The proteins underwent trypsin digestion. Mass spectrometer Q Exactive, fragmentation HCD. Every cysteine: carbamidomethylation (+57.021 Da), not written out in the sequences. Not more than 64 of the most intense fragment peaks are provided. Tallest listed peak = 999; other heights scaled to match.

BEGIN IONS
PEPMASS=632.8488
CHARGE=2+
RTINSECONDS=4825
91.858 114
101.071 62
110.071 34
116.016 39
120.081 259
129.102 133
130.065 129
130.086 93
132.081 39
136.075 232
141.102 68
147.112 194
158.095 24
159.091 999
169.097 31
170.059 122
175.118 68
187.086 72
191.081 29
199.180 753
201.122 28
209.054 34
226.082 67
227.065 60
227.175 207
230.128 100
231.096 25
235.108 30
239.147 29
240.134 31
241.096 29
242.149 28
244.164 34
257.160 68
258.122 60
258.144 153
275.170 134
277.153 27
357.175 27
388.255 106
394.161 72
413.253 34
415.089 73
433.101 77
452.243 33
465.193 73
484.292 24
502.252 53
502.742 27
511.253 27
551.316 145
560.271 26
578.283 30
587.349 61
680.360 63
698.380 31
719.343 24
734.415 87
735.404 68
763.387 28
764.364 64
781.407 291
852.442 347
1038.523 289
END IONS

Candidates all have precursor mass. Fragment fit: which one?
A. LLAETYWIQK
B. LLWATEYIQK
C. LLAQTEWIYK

B, LLWATEYIQK.

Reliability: secure
Identified fragments:
Imm-W	159.091
a2+	199.180
y7+	852.442
y6+	781.407
y8+	1038.523
Imm-Y	136.075
b2+	227.175
y1+	147.112
y2-NH3+	258.144
y4+	551.316
y2+	275.170
y1-H2O+	129.102
y3+	388.255
internal WA-CO	230.128
y1-NH3+	130.086
internal ATEY	465.193
internal TEY	394.161
y2-H2O+	257.160
y5+	680.360
Imm-Q	101.071
internal WA	258.122
b3+	413.253
internal IQ	242.149
internal YI	277.153
y8-NH3++	511.253
internal TE	231.096
b4+	484.292